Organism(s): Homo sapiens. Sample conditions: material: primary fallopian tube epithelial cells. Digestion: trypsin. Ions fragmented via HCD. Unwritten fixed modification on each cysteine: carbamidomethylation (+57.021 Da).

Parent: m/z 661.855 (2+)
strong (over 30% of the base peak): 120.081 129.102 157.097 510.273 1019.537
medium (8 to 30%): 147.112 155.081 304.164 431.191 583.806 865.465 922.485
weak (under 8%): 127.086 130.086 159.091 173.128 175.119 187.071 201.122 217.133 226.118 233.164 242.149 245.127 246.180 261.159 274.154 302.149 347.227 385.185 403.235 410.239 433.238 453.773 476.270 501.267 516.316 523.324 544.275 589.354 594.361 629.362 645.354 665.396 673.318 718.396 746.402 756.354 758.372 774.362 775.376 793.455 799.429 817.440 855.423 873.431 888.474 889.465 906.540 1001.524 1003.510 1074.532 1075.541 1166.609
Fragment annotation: 147.112 y(1); 246.180 y(2); 347.227 y(3); 476.270 y(4); 589.354 y(5); 718.396 y(6); 865.465 y(7); 433.238 y(7)(2+); 922.485 y(8); 1019.537 y(9); 510.273 y(9)(2+); 1166.609 y(10); 583.806 y(10)(2+); 157.097 b(1); 304.164 b(2); 130.086 y(1)-17; 1001.524 y(9)-18; 501.267 y(9)-18(2+); 129.102 a(1); 127.086 internal PG-28; 155.081 internal PG; 173.128 internal TV-28; 201.122 internal TV; 217.133 internal FP-28; 245.127 internal FP; 302.149 internal FPG; 431.191 internal PGFE; 544.275 internal PGFEI; 673.318 internal PGFEIE; 120.081 imm. F
First choice: [Carbamyl]-LFPGFEIETVK (99%)
Explained intensity: 84%; Cleavages seen: 10 of 10; Organism: Homo sapiens; Precursor neutral mass: 1321.695 Da